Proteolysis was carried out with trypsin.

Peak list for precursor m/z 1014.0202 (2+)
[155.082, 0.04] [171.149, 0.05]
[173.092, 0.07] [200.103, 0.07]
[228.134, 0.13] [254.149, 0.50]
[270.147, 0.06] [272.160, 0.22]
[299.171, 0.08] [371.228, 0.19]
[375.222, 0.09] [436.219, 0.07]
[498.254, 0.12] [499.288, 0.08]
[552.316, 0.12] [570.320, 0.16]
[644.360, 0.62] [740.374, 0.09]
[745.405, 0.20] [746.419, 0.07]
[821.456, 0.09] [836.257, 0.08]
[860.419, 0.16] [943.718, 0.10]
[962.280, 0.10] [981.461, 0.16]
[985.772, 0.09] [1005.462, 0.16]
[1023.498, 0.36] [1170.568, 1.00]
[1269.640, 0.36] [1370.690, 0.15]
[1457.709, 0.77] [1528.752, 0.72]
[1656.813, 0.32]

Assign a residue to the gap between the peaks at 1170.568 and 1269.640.
gap=99.072; residue=valine (V); residue mass=99.068

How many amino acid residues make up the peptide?
19 residues.

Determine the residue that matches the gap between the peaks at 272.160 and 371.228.
Between the peaks lies a gap of 99.068, matching valine (V), for which the residue mass is 99.068.

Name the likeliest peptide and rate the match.
ATVVQASTVFYDTPATLDK - very high, 99%

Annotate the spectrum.
155.082 → b2-H2O
173.092 → b2
200.103 → internal QA
228.134 → internal VQ
254.149 → b3-H2O
270.147 → internal TPA
272.160 → b3
299.171 → internal VQA
371.228 → b4
375.222 → y3
498.254 → internal PATLD
499.288 → b5
552.316 → b6-H2O
570.320 → b6
644.360 → y6
745.405 → y7
1023.498 → y9
1170.568 → y10
1269.640 → y11
1370.690 → y12
1457.709 → y13
1528.752 → y14
1656.813 → y15

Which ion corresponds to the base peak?
For m/z 1170.568, the assignment is y10: the last 10 residues (FYDTPATLDK), charge 1+.